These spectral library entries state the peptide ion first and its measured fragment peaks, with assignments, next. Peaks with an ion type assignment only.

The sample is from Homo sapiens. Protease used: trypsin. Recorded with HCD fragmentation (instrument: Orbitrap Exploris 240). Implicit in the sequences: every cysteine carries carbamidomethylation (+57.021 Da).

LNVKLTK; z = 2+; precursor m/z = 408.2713
129.102:100 <y1-H2O>
130.086:35 <y1-NH3>
147.113:38 <y1>
200.139:11 <a2>
211.108:14 <b2-NH3>
228.134:40 <b2>
230.149:6 <y2-H2O>
248.159:18 <y2>
351.728:10 <y6^2>
361.244:24 <y3>
399.759:6 <precursor-NH3^2>
438.273:8 <b4-NH3>
455.297:17 <b4>
471.329:5 <y4-H2O>
489.338:24 <y4>
588.407:37 <y5>
685.419:13 <y6-NH3>
702.450:44 <y6>
How sure: very high, 99%

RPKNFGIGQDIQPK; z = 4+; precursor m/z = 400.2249
101.071:26 <Q immonium>
120.081:37 <F immonium>
129.102:100 <y1-H2O>
130.086:30 <y1-NH3>
147.112:32 <y1>
226.153:18 <y2-H2O>
244.165:81 <y2>
254.162:19 <b2>
350.698:12 <b6^2>
354.214:27 <y3-H2O>
355.195:48 <y3-NH3>
372.225:10 <y3>
382.256:9 <b3>
407.239:14 <b7^2>
426.744:9 <b8-H2O^2>
548.781:37 <b10-NH3^2>
557.293:15 <b10^2>
600.333:15 <y5>
700.393:20 <b6>
813.469:11 <b7>
How sure: very high, 99%